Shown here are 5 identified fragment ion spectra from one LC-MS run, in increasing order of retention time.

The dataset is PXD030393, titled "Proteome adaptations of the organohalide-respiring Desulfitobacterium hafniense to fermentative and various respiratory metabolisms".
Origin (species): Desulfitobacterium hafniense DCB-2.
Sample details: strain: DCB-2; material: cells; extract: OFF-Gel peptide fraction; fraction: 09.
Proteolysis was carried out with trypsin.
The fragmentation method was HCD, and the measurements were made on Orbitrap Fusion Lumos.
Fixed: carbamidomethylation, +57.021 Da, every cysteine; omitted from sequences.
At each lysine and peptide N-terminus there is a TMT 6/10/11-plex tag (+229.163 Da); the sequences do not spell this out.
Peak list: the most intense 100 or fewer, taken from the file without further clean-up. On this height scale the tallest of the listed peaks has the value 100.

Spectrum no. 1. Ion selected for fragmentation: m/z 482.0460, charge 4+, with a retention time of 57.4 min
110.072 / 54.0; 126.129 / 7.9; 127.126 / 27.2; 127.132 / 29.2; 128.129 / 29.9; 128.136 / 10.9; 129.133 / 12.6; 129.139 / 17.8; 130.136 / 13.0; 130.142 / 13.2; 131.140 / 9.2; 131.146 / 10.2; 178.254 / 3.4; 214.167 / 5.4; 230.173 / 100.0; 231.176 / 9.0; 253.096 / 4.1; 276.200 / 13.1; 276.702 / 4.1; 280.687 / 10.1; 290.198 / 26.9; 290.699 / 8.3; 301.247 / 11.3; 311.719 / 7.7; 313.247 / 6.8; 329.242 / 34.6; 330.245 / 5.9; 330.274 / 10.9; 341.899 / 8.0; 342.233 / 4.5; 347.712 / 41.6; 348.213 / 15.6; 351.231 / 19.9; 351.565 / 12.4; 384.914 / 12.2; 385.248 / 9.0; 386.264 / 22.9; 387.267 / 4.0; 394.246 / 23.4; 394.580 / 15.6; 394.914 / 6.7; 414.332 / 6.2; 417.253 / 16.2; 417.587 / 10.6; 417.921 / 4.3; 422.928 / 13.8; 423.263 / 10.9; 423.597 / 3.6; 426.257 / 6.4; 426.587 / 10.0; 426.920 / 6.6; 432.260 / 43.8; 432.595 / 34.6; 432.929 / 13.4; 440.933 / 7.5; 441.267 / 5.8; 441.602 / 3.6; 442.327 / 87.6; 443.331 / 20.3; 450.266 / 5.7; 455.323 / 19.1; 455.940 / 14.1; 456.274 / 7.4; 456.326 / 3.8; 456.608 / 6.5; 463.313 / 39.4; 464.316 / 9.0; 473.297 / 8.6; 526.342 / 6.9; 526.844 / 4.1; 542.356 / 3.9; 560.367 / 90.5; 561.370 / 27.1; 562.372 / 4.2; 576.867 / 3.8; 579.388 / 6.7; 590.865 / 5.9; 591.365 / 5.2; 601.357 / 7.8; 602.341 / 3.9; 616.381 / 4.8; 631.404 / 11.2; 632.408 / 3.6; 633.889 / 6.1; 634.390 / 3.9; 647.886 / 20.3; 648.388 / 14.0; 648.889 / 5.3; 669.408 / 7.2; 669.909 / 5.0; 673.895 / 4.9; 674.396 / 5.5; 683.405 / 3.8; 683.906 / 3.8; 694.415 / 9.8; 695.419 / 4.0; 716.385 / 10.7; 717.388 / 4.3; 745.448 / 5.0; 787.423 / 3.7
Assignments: 463.31 [y2+ +KS], 560.37 [y3+ +P], 280.69 [y3++], 631.40 [y4+ +A], 745.45 [y5+ +N], 616.38 [y7++ +KE], 673.90 [y8++ +D], 329.24 [b1+ +V], 442.33 [b2+ +L], 579.39 [b3+ +H], 290.20 [b3++], 694.42 [b4+ +D], 347.71 [b4++], 526.34 [b5++ +K], 351.23 [b5+++], 590.87 [b6++ +E], 394.25 [b6+++], 647.89 [b7++ +N], 432.26 [b7+++], 683.41 [b8++ +A], 455.94 [b8+++], 542.36 [y3-H2O+], 674.40 [b8-H2O++], 301.25 [a1+], 414.33 [a2+], 253.10 [HD internal], 455.32 [PK internal], 473.30 [DK internal], 601.36 [KEN internal], 602.34 [DKE internal], 716.39 [DKEN internal], 110.07 [immonium H], 230.17 [cleaved tag], 126.13 [reporter], 127.13 [reporter], 127.13 [reporter], 128.13 [reporter], 128.14 [reporter], 129.13 [reporter], 129.14 [reporter], 130.14 [reporter], 130.14 [reporter], 131.14 [reporter], 131.15 [reporter], 231.18 [cleaved tag M+1], 290.70 [b3++ M+1], 330.25 [b1+ M+1], 348.21 [b4++ M+1], 351.57 [b5+++ M+1], 394.58 [b6+++ M+1], 394.91 [b6+++ M+2], 432.60 [b7+++ M+1], 432.93 [b7+++ M+2], 443.33 [b2+ M+1], 456.27 [b8+++ M+1], 456.33 [PK internal M+1], 456.61 [b8+++ M+2], 464.32 [y2+ M+1], 526.84 [b5++ M+1], 561.37 [y3+ M+1], 562.37 [y3+ M+2], 591.37 [b6++ M+1], 632.41 [y4+ M+1], 648.39 [b7++ M+1], 648.89 [b7++ M+2], 683.91 [b8++ M+1], 695.42 [b4+ M+1], 717.39 [DKEN internal M+1]
Plausible peptides:
#1 VLHDKENAPKS, confident, 99%
Calculated monoisotopic mass: 1924.1350 Da; Mass error: +10.3 ppm; Precursor neutral mass: 1924.155 Da

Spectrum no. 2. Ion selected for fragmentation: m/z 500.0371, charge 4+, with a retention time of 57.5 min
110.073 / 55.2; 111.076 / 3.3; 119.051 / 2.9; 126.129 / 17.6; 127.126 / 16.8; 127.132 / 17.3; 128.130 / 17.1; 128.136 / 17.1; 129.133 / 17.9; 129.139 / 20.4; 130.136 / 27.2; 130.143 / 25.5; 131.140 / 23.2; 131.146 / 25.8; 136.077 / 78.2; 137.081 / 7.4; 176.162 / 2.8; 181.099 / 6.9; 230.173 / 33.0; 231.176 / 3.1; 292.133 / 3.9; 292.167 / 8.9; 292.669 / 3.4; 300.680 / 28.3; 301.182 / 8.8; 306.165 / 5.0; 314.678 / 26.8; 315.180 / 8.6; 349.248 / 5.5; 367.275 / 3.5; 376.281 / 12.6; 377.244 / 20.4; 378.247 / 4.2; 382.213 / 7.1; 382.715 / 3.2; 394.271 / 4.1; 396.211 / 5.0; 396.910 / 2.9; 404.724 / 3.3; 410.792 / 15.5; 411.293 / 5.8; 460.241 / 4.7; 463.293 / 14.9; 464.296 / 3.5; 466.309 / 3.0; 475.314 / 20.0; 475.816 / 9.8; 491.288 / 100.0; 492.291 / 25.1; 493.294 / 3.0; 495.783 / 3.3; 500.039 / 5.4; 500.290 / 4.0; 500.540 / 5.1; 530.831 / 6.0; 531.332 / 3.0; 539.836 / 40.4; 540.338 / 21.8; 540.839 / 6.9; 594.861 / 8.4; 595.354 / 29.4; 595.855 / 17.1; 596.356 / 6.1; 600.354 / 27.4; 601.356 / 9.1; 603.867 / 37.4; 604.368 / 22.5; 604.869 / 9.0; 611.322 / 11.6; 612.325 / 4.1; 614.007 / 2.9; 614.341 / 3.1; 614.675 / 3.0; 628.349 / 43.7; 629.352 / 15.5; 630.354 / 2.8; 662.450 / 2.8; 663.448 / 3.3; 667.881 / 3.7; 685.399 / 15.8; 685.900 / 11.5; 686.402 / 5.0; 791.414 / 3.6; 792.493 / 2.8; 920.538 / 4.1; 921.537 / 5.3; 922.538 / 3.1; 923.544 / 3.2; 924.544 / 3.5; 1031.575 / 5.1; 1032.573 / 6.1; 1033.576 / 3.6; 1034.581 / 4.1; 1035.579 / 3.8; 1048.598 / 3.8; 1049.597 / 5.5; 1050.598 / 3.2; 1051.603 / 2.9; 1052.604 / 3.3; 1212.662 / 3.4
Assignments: 376.28 [y1+ +K], 367.28 [y2++ +K], 410.79 [y3++ +S], 475.31 [y4++ +E], 539.84 [y5++ +E], 603.87 [y6++ +Q], 685.40 [y7++ +Y], 377.24 [b1+ +F], 491.29 [b2+ +N], 628.35 [b3+ +H], 314.68 [b3++], 791.41 [b4+ +Y], 396.21 [b4++], 460.24 [b5++ +Q], 466.31 [y4-H2O++], 530.83 [y5-H2O++], 594.86 [y6-H2O++], 595.35 [y6-NH3++], 611.32 [b3-NH3+], 306.17 [b3-NH3++], 349.25 [a1+], 463.29 [a2+], 600.35 [a3+], 495.78 [p-NH3++++], 500.04 [p++++], 292.13 [YQ internal], 110.07 [immonium H], 136.08 [immonium Y], 230.17 [cleaved tag], 126.13 [reporter], 127.13 [reporter], 127.13 [reporter], 128.13 [reporter], 128.14 [reporter], 129.13 [reporter], 129.14 [reporter], 130.14 [reporter], 130.14 [reporter], 131.14 [reporter], 131.15 [reporter], 111.08 [immonium H M+1], 137.08 [immonium Y M+1], 231.18 [cleaved tag M+1], 315.18 [b3++ M+1], 378.25 [b1+ M+1], 411.29 [y3++ M+1], 464.30 [a2+ M+1], 475.82 [y4++ M+1], 492.29 [b2+ M+1], 493.29 [b2+ M+2], 500.29 [p++++ M+1], 500.54 [p++++ M+2], 531.33 [y5-H2O++ M+1], 540.34 [y5++ M+1], 540.84 [y5++ M+2], 595.86 [y6-NH3++ M+1], 596.36 [y6-NH3++ M+2], 601.36 [a3+ M+1], 604.37 [y6++ M+1], 604.87 [y6++ M+2], 612.33 [b3-NH3+ M+1], 629.35 [b3+ M+1], 630.35 [b3+ M+2], 685.90 [y7++ M+1], 686.40 [y7++ M+2]
Plausible peptides:
#1 FNHYQEESKK, confident, 99%
Calculated monoisotopic mass: 1996.0987 Da; Mass error: +10.3 ppm; Precursor neutral mass: 1996.119 Da

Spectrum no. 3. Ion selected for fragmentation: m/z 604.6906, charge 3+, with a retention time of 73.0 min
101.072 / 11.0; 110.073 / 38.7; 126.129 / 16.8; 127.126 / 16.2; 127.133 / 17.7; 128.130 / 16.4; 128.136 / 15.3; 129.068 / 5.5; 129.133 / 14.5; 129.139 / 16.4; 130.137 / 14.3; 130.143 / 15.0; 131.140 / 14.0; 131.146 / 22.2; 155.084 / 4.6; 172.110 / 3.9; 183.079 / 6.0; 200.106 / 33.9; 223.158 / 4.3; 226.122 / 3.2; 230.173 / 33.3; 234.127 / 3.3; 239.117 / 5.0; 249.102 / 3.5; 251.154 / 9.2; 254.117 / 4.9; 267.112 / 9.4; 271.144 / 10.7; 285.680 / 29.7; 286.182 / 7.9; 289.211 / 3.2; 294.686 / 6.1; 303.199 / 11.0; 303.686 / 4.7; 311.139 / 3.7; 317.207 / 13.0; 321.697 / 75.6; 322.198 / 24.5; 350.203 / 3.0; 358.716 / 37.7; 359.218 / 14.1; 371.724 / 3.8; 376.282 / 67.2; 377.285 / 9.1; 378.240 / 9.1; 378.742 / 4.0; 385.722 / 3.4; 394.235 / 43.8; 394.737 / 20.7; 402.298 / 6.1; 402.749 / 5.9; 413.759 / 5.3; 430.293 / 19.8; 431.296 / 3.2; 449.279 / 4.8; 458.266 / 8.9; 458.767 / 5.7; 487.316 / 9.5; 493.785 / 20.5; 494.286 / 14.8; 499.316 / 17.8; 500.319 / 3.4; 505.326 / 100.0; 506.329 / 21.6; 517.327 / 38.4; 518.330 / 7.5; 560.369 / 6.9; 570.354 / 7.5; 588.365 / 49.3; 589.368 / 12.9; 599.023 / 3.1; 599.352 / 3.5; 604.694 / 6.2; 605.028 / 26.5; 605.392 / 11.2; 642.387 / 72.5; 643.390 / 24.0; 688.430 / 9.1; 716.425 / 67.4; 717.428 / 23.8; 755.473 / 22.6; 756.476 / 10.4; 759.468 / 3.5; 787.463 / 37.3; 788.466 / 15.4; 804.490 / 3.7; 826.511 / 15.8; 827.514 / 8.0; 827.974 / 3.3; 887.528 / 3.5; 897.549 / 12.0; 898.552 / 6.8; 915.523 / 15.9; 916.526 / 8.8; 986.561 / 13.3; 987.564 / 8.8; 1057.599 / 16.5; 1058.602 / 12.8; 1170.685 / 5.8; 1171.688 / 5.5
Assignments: 376.28 [y1+ +K], 505.33 [y2+ +E], 642.39 [y3+ +H], 321.70 [y3++], 755.47 [y4+ +L], 378.24 [y4++], 826.51 [y5+ +A], 413.76 [y5++], 897.55 [y6+ +A], 449.28 [y6++], 317.21 [b1+ +S], 430.29 [b2+ +I], 517.33 [b3+ +S], 588.37 [b4+ +A], 716.43 [b5+ +Q], 787.46 [b6+ +A], 915.52 [b7+ +Q], 986.56 [b8+ +A], 1057.60 [b9+ +A], 1170.69 [b10+ +L], 487.32 [y2-H2O+], 499.32 [b3-H2O+], 570.35 [b4-H2O+], 289.21 [a1+], 402.30 [a2+], 560.37 [a4+], 688.43 [a5+], 759.47 [a6+], 887.53 [a7+], 599.02 [p-NH3+++], 604.69 [p+++], 172.11 [AQ-CO internal], 200.11 [AQ internal], 223.16 [LH-CO internal], 239.12 [HE-CO internal], 249.10 [HE-H2O internal], 251.15 [LH internal], 267.11 [HE internal], 271.14 [AQA internal], 101.07 [immonium Q], 110.07 [immonium H], 230.17 [cleaved tag], 126.13 [reporter], 127.13 [reporter], 127.13 [reporter], 128.13 [reporter], 128.14 [reporter], 129.13 [reporter], 129.14 [reporter], 130.14 [reporter], 130.14 [reporter], 131.14 [reporter], 131.15 [reporter], 322.20 [y3++ M+1], 377.29 [y1+ M+1], 378.74 [y4++ M+1], 431.30 [b2+ M+1], 500.32 [b3-H2O+ M+1], 506.33 [y2+ M+1], 518.33 [b3+ M+1], 589.37 [b4+ M+1], 643.39 [y3+ M+1], 717.43 [b5+ M+1], 756.48 [y4+ M+1], 788.47 [b6+ M+1], 827.51 [y5+ M+1], 898.55 [y6+ M+1], 916.53 [b7+ M+1], 987.56 [b8+ M+1], 1058.60 [b9+ M+1], 1171.69 [b10+ M+1]
Plausible peptides:
#1 SISAQAQAALHEK, confident, 99%
Calculated monoisotopic mass: 1811.0307 Da; Mass error: +10.6 ppm; Precursor neutral mass: 1811.050 Da

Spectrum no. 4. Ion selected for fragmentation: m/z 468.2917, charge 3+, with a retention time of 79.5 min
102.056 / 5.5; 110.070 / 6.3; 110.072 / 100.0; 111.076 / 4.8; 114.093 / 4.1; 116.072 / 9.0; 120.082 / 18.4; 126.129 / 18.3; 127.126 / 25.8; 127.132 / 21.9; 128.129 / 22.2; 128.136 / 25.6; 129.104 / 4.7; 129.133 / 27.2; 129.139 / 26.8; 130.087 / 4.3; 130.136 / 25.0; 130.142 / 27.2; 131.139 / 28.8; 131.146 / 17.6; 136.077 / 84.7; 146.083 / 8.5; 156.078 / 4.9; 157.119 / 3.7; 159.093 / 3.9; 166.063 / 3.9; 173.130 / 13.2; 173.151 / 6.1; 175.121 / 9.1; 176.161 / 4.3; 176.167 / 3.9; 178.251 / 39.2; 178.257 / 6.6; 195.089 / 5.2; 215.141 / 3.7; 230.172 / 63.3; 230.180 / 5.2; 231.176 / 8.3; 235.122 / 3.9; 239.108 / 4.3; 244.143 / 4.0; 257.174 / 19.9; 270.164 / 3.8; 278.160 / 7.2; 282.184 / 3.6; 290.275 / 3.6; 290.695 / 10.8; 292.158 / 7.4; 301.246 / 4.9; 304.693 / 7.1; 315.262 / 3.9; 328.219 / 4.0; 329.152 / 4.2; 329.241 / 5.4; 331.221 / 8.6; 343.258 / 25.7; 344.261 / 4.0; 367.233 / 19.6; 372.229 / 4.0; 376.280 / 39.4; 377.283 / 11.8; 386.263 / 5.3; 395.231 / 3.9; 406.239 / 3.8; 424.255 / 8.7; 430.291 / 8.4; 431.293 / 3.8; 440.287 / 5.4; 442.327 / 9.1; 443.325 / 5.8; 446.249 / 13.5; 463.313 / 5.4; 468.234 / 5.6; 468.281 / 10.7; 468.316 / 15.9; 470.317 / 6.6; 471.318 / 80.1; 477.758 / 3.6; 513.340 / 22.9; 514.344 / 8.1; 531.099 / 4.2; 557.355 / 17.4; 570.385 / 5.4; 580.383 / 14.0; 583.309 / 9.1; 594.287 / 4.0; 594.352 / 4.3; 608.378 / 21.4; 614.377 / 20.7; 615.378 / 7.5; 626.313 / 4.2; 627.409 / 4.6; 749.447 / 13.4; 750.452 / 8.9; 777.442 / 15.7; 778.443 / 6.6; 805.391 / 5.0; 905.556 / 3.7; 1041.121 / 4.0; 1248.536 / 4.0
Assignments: 376.28 [y1+ +K], 513.34 [y2+ +H], 257.17 [y2++], 343.26 [b1+ +L], 442.33 [b2+ +V], 557.36 [b3+ +D], 614.38 [b4+ +G], 777.44 [b5+ +Y], 315.26 [a1+], 749.45 [a5+], 110.07 [immonium H], 136.08 [immonium Y], 230.17 [cleaved tag], 126.13 [reporter], 127.13 [reporter], 127.13 [reporter], 128.13 [reporter], 128.14 [reporter], 129.13 [reporter], 129.14 [reporter], 130.14 [reporter], 130.14 [reporter], 131.14 [reporter], 131.15 [reporter], 111.08 [immonium H M+1], 231.18 [cleaved tag M+1], 344.26 [b1+ M+1], 377.28 [y1+ M+1], 514.34 [y2+ M+1], 615.38 [b4+ M+1], 750.45 [a5+ M+1], 778.44 [b5+ M+1]
Plausible peptides:
#1 LVDGYIHK, confident, 98%
Calculated monoisotopic mass: 1401.8386 Da; Mass error: +10.5 ppm; Precursor neutral mass: 1401.853 Da

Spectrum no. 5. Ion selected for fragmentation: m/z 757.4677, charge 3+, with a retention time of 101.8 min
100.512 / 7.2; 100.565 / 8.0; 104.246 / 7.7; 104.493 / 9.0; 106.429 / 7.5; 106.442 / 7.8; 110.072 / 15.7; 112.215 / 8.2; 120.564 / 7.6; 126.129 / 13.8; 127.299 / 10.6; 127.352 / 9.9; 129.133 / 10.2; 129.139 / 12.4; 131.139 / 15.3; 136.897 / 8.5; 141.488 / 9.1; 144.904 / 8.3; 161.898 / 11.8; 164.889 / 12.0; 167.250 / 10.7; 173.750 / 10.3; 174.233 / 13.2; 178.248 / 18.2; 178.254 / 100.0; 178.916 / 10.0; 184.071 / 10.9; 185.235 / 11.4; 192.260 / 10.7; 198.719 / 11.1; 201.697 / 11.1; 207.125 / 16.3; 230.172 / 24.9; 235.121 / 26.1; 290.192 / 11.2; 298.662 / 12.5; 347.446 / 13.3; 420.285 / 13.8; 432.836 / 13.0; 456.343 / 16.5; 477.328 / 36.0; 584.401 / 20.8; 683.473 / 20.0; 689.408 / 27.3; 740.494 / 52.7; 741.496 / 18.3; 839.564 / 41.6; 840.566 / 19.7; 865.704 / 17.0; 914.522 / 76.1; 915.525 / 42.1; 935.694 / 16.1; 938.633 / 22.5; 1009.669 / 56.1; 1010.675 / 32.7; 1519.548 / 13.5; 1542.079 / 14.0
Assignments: 477.33 [y2+ +TK], 689.41 [y4+ +PD], 914.52 [y7+ +PGA], 456.34 [b2+ +LL], 584.40 [b3+ +Q], 683.47 [b4+ +V], 740.49 [b5+ +G], 839.56 [b6+ +V], 938.63 [b7+ +V], 1009.67 [b8+ +A], 207.13 [PH-CO internal], 235.12 [PH internal], 110.07 [immonium H], 230.17 [cleaved tag], 126.13 [reporter], 129.13 [reporter], 129.14 [reporter], 131.14 [reporter], 741.50 [b5+ M+1], 840.57 [b6+ M+1], 915.53 [y7+ M+1], 1010.68 [b8+ M+1]
Plausible peptides:
#1 LLQVGVVAPHLPGAPDTK, confident, 99%
Calculated monoisotopic mass: 2269.3564 Da; Mass error: +11.0 ppm; Precursor neutral mass: 2269.381 Da